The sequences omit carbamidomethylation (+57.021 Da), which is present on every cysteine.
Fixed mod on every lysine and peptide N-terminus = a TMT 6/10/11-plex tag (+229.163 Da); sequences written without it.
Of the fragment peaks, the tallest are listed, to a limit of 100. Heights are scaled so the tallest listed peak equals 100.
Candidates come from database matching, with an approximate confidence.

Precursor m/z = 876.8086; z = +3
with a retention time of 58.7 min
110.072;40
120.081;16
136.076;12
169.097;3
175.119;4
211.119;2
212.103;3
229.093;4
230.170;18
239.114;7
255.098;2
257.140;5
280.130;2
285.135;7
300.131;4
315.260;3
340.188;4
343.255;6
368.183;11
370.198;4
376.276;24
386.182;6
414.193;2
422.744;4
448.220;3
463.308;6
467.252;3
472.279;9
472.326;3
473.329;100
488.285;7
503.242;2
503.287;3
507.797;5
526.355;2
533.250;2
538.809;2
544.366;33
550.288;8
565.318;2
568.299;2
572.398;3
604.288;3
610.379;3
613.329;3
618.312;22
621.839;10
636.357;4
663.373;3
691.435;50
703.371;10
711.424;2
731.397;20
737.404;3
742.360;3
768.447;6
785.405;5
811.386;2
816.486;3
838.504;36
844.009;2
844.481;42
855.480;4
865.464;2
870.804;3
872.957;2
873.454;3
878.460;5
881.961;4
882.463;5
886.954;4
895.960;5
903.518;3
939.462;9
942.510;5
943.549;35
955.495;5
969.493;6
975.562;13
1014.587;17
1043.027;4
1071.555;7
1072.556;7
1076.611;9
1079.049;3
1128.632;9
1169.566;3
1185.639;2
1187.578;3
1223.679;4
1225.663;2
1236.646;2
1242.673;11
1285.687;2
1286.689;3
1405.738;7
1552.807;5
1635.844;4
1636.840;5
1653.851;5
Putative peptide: LCDLLVANNYFTHFFAPK (confidence 99%)
Mods: only the fixed ones | Formula: C119[13C]8H188N26[15N]2O30S | Precursor error: +2.4 ppm | Matched intensity: 74% | Cleavages seen: 17 of 17 | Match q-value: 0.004 | Species: Mus musculus | Residues whose order the peaks leave open: none
Assigned peaks: 110.072 imm H | 120.081 imm F | 136.076 imm Y | 169.097 internal-AP | 211.119 internal-TH-28 | 229.093 internal-NN | 230.170 whole tag | 239.114 internal-TH | 257.140 internal-HF-28 | 285.135 internal-HF | 300.131 internal-ANN | 315.260 a1 | 343.255 b1 | 376.276 y1 | 386.182 internal-FTH | 473.329 y2 | 488.285 y6^2 | 503.242 internal-HFFA | 503.287 b2 | 526.355 y3-18 | 533.250 internal-FTHF | 538.809 y7^2 | 544.366 y3 | 618.312 b3 | 691.435 y4 | 731.397 b4 | 816.486 a5 | 838.504 y5 | 844.481 b5 | 870.804 precursor-18^3 | 886.954 b13-18^2 | 895.960 b13^2 | 943.549 b6 | 969.493 b14^2 | 975.562 y6 | 1014.587 b7 | 1043.027 b15^2 | 1076.611 y7 | 1128.632 b8 | 1223.679 y8 | 1242.673 b9 | 1405.738 b10 | 1552.807 b11 | 1635.844 b12-18 | 1636.840 b12-17 | 1653.851 b12

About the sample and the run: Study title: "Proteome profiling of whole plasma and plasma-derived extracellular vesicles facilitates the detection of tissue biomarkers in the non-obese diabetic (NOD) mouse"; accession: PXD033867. Origin (species): Mus musculus. Plasma from pre-diabetic NOD mice (a type 1 diabetes model) was profiled as whole depleted plasma and as plasma-derived extracellular vesicle fractions. The aim was to test whether parallel analysis increases proteome depth and helps find tissue-enriched proteins. The sample: strain: NOD; fraction: HiRIEF fraction 01. The digestion used trypsin. Spectra were recorded on Q Exactive HF using HCD fragmentation.